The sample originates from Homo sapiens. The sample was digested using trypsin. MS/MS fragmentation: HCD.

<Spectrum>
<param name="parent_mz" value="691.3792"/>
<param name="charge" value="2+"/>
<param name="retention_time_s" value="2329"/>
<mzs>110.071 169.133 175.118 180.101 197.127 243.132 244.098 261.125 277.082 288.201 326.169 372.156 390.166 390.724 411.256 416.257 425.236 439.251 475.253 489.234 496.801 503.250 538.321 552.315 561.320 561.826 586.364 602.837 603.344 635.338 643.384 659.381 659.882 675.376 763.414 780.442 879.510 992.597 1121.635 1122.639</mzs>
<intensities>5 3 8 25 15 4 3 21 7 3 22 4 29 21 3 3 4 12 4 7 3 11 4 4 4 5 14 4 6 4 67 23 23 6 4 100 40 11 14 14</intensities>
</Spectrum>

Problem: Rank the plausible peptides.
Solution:
1. LM[Oxidation]ELVHGGLQLR [confident]

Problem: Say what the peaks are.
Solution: 110.071 = Imm-H; 175.118 = y1; 197.127 = b2-CH4SO; 243.132 = EL internal; 261.125 = b2; 277.082 = M[Oxidation]E internal; 288.201 = y2; 326.169 = b3-CH4SO; 372.156 = b3-H2O; 390.166 = b3; 390.724 = y7++; 416.257 = y3; 439.251 = b4-CH4SO; 475.253 = a4; 489.234 = M[Oxidation]ELV internal; 496.801 = y9++; 503.250 = b4; 538.321 = b5-CH4SO; 552.315 = y10-H2O++; 561.320 = y10++; 561.826 = y10++ 13C; 586.364 = y5; 643.384 = y6; 659.381 = precursor-CH4SO++; 659.882 = precursor-CH4SO++ 13C; 675.376 = b6-CH4SO; 763.414 = y7-NH3; 780.442 = y7; 879.510 = y8; 992.597 = y9; 1121.635 = y10; 1122.639 = y10 13C

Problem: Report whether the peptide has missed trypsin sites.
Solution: The peptide contains none.

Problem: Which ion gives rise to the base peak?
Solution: The ion y7 accounts for m/z 780.442: the last 7 residues (HGGLQLR), charge 1+.